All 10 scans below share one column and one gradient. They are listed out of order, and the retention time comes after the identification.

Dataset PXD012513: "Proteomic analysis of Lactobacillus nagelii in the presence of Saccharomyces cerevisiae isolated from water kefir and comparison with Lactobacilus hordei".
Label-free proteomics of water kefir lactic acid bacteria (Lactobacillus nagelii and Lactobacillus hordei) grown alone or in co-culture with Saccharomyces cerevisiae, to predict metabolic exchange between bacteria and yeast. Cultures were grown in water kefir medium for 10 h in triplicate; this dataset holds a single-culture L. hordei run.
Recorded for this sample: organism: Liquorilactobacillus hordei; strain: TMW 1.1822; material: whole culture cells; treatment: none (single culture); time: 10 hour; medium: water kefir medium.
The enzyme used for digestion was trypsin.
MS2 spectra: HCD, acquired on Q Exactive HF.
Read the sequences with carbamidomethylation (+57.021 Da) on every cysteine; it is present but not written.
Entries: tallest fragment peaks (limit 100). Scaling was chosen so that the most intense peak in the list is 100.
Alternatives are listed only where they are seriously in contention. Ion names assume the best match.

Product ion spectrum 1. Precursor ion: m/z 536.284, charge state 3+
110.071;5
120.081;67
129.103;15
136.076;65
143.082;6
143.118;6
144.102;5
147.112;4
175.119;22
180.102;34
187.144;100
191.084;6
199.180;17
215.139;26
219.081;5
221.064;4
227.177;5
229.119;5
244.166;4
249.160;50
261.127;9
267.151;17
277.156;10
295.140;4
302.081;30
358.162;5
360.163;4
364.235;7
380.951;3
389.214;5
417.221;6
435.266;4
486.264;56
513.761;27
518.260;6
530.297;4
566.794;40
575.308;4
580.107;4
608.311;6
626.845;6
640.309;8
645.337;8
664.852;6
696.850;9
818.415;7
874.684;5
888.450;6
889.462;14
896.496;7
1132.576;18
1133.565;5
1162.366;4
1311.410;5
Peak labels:
* 175.119 = y1
* 417.221 = y3
* 530.297 = y4
* 645.337 = y5
* 888.450 = y7
* 518.260 = y8²⁺
* 1132.576 = y9
* 566.794 = y9²⁺
* 640.309 = y10²⁺
* 696.850 = y11²⁺
* 215.139 = b2
* 608.311 = y10-CH4SO²⁺
* 664.852 = y11-CH4SO²⁺
* 187.144 = a2
* 120.081 = imm. F
Best match: TLIM[+15.9949]PFDKDINQR (probable, 90%)
Eluted at 78.9 min

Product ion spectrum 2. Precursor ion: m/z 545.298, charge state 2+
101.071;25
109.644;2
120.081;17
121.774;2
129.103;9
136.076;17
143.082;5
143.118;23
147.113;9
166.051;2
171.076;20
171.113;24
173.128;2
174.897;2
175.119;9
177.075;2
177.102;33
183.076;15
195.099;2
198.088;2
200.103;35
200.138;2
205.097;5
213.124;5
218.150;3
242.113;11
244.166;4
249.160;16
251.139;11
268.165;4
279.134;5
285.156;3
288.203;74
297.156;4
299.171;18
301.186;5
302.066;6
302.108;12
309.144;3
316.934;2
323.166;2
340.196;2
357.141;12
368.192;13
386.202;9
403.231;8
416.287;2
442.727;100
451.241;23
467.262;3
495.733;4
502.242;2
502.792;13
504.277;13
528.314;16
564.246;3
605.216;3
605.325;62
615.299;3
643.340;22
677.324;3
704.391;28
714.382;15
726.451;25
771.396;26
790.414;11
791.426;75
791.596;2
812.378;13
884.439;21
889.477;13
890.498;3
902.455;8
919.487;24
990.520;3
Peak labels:
* 175.119 = y1
* 288.203 = y2
* 403.231 = y3
* 504.277 = y4
* 605.325 = y5
* 704.391 = y6
* 791.426 = y7
* 919.487 = y8
* 990.520 = y9
* 171.113 = b2
* 299.171 = b3
* 386.202 = b4
* 902.455 = y8-NH3
* 451.241 = y8-H2O²⁺
* 368.192 = b4-H2O
* 467.262 = b5-H2O
* 143.118 = a2
* 200.103 = int AQ
* 101.071 = imm. Q
Best match: VAQSVTTDLR (secure, 99%)
Eluted at 43.4 min

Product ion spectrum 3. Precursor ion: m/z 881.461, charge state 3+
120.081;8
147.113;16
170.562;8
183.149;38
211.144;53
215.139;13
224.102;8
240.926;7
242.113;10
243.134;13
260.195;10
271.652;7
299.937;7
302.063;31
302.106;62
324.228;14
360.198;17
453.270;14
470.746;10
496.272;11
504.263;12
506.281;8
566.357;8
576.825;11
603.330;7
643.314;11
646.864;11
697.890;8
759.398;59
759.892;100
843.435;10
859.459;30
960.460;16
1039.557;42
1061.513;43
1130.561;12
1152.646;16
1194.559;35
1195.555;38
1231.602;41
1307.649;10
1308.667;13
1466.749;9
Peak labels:
* 147.113 = y1
* 260.195 = y2
* 504.263 = y4
* 603.330 = y5
* 960.460 = y8
* 1061.513 = y9
* 1231.602 = y11
* 643.314 = b6
* 843.435 = b8
* 470.746 = b9²⁺
* 1039.557 = b10
* 1152.646 = b11
* 576.825 = b11²⁺
* 646.864 = b13-H2O²⁺
* 120.081 = imm. F
Best match: FALSHSISPVIGTTGLTNDQVDELK (secure, 99%)
Eluted at 91.6 min

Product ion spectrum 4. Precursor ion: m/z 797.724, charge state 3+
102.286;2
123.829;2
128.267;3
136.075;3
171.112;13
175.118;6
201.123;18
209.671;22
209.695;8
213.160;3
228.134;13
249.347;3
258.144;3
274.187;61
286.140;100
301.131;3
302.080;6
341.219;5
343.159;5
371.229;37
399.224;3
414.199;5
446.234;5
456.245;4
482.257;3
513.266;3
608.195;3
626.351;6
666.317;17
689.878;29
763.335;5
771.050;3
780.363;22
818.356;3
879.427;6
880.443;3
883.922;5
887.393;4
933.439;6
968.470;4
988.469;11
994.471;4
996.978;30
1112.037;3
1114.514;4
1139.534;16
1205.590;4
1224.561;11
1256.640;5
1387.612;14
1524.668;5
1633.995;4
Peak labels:
* 175.118 = y1
* 274.187 = y2
* 446.234 = y4
* 666.317 = y6
* 780.363 = y7
* 879.427 = y8
* 1224.561 = y11
* 1387.612 = y12
* 1524.668 = y13
* 968.470 = y17²⁺
* 996.978 = y18²⁺
* 1139.534 = y21²⁺
* 171.112 = b2
* 286.140 = b3
* 399.224 = b4
* 456.245 = b5
* 626.351 = b7
* 763.335 = y7-NH3
* 818.356 = y14-NH3²⁺
* 988.469 = y18-NH3²⁺
* 258.144 = a3
* 371.229 = a4
* 213.160 = int VI
* 228.134 = int GAV
* 301.131 = int HY
* 341.219 = int VIQ
* 343.159 = int GDIG
* 136.075 = imm. Y
Best match: IGDIGAVIQHYTEDVNGYGDVR (secure, 99%)
Eluted at 101.6 min

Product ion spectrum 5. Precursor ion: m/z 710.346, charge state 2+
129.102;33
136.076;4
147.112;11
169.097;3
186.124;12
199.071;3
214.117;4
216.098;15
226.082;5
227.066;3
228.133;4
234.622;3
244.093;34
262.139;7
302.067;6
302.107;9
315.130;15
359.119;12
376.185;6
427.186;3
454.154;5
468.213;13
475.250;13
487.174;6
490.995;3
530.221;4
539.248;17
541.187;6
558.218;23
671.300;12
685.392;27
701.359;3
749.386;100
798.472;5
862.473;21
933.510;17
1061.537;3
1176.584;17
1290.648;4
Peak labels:
* 147.112 = y1
* 468.213 = y4
* 539.248 = y5
* 749.386 = y7
* 862.473 = y8
* 933.510 = y9
* 1176.584 = y11
* 244.093 = b2
* 359.119 = b3
* 487.174 = b4
* 558.218 = b5
* 671.300 = b6
* 129.102 = y1-H2O
* 475.250 = y5-CH4SO
* 685.392 = y7-CH4SO
* 798.472 = y8-CH4SO
* 226.082 = b2-H2O
* 227.066 = b2-NH3
* 541.187 = b5-NH3
* 216.098 = a2
* 530.221 = a5
* 315.130 = int DQA
Best match: NEDQALPIASM[+15.9949]SK (secure, 99%)
Eluted at 49.4 min

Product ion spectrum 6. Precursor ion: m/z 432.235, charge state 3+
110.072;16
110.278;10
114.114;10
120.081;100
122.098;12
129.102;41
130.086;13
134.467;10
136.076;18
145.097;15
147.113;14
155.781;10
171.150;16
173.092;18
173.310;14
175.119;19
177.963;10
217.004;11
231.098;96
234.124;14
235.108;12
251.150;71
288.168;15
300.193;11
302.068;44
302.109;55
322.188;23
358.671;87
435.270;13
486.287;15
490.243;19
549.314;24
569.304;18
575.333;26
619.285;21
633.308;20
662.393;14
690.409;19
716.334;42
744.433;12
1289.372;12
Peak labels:
* 231.098 = y2
* 633.308 = y5
* 251.150 = b2
* 322.188 = b3
* 435.270 = b4
* 549.314 = b5
* 662.393 = b6
* 569.304 = y5-CH4SO
* 110.072 = imm. H
Best match: LHALNLM[+15.9949]RVPD (secure, 99%)
Eluted at 60.5 min

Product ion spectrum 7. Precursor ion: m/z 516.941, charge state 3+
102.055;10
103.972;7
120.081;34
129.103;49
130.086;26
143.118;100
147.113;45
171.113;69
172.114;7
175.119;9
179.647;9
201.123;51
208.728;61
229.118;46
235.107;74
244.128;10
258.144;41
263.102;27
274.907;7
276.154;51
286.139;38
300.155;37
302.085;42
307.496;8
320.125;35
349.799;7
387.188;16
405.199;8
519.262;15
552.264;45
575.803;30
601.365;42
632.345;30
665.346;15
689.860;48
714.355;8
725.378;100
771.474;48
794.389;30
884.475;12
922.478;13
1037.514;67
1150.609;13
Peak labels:
* 147.113 = y1
* 276.154 = y2
* 405.199 = y3
* 552.264 = y4
* 665.346 = y5
* 794.389 = y6
* 922.478 = y7
* 1037.514 = y8
* 519.262 = y8²⁺
* 1150.609 = y9
* 575.803 = y9²⁺
* 632.345 = y10²⁺
* 689.860 = y11²⁺
* 725.378 = y12²⁺
* 171.113 = b2
* 286.139 = b3
* 884.475 = b8
* 129.103 = y1-H2O
* 130.086 = y1-NH3
* 387.188 = y3-H2O
* 143.118 = a2
* 258.144 = a3
* 201.123 = int DL-CO
* 229.118 = int DL
* 244.128 = int DK
* 300.155 = int ADL
* 102.055 = imm. E
* 120.081 = imm. F
Best match: VADLLDKEIFEEK (secure, 99%)
Eluted at 82.7 min

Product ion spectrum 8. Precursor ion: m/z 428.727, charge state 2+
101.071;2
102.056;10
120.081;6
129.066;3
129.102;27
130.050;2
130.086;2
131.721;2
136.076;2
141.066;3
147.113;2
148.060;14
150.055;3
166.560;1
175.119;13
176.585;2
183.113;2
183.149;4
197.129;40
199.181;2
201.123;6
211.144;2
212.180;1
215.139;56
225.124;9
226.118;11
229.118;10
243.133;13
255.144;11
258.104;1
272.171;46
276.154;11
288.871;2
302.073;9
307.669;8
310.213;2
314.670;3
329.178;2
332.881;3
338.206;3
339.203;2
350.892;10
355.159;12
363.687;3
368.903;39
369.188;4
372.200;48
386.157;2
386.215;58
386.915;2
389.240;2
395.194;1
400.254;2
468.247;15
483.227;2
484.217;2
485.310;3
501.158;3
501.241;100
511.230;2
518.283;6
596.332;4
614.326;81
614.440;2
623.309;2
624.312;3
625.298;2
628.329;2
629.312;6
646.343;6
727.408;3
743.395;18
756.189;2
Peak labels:
* 175.119 = y1
* 272.171 = y2
* 386.215 = y3
* 501.241 = y4
* 614.326 = y5
* 307.669 = y5²⁺
* 727.408 = y6
* 243.133 = b2
* 255.144 = y2-NH3
* 369.188 = y3-NH3
* 483.227 = y4-H2O
* 484.217 = y4-NH3
* 225.124 = b2-H2O
* 338.206 = b3-H2O
* 102.056 = a1
* 215.139 = a2
* 201.123 = int LD-CO
* 229.118 = int LD
Best match: ELLDNPR (secure, 99%)
Eluted at 40.3 min

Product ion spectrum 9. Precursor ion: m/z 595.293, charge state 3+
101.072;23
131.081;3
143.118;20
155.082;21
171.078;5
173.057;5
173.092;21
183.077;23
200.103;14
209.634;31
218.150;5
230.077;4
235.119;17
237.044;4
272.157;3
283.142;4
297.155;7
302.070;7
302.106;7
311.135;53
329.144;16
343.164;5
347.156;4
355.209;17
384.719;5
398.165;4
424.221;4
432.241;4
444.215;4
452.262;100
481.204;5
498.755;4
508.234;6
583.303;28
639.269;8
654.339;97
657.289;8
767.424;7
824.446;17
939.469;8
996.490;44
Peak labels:
* 218.150 = y2
* 355.209 = y3
* 452.262 = y4
* 583.303 = y5
* 654.339 = y6
* 767.424 = y7
* 824.446 = y8
* 939.469 = y9
* 996.490 = y10
* 498.755 = y10²⁺
* 329.144 = b3
* 183.077 = b2-H2O
* 311.135 = b3-H2O
* 398.165 = b4-H2O
* 657.289 = b7-H2O
* 173.092 = a2
* 173.057 = int GD
* 200.103 = int AQ
* 230.077 = int GDG
* 235.119 = int PH
* 343.164 = int GIGD
* 347.156 = int STTG
* 101.072 = imm. Q
Best match: EAQSTTGIGDGIAMPHAK (secure, 99%)
Eluted at 57.4 min

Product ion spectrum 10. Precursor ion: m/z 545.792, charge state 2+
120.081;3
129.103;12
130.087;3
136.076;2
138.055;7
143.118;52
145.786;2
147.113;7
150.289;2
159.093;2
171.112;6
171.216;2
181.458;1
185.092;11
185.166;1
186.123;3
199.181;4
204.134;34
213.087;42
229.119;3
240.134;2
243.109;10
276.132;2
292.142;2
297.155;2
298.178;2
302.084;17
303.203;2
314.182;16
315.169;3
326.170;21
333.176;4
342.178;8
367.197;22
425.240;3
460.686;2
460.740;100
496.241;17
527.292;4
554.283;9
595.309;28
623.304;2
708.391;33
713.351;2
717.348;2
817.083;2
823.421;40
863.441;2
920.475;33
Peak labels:
* 147.113 = y1
* 204.134 = y2
* 367.197 = y3
* 496.241 = y4
* 595.309 = y5
* 708.391 = y6
* 823.421 = y7
* 920.475 = y8
* 460.740 = y8²⁺
* 171.112 = b2
* 129.103 = y1-H2O
* 130.087 = y1-NH3
* 186.123 = y2-H2O
* 143.118 = a2
* 185.092 = int PD-CO
* 213.087 = int PD
* 229.119 = int DI
* 326.170 = int IPD
* 425.240 = int PDIV
* 554.283 = int PDIVE
* 717.348 = int PDIVEY
* 136.076 = imm. Y
Best match: GIPDIVEYGK (secure, 99%)
Eluted at 74.7 min